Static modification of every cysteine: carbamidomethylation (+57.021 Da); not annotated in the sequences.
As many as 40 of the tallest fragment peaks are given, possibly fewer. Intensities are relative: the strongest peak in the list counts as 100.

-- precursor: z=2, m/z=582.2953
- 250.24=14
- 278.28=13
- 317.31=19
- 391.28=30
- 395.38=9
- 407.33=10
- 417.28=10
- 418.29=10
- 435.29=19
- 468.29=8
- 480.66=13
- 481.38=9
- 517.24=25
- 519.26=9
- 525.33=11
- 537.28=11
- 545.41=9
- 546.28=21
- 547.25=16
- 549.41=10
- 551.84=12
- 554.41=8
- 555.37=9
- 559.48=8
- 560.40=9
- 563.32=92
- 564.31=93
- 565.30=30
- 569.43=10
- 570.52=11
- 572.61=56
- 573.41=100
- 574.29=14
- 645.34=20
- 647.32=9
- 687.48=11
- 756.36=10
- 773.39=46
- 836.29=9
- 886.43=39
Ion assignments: 517.24 y5, 645.34 y6, 773.39 y7, 886.43 y8, 525.33 y9^2, 391.28 b3, 519.26 b4, 647.32 b5, 756.36 y7-NH3, 573.41 parent-H2O^2
Likeliest peptide: NYIQQGQNAK - 0.99
Mods: none
Monoisotopic mass: 1162.5731 Da
Matched intensity: 34%
Observed mass: 1162.576 Da
Order taken from the database: G6-K10

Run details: Sample source (organism): Magallana gigas. The sample: material: gill mitochondria; extract: phosphoprotein-enriched mitochondrial proteins. The protease here was trypsin. Fragment tolerance: 0.5 m/z.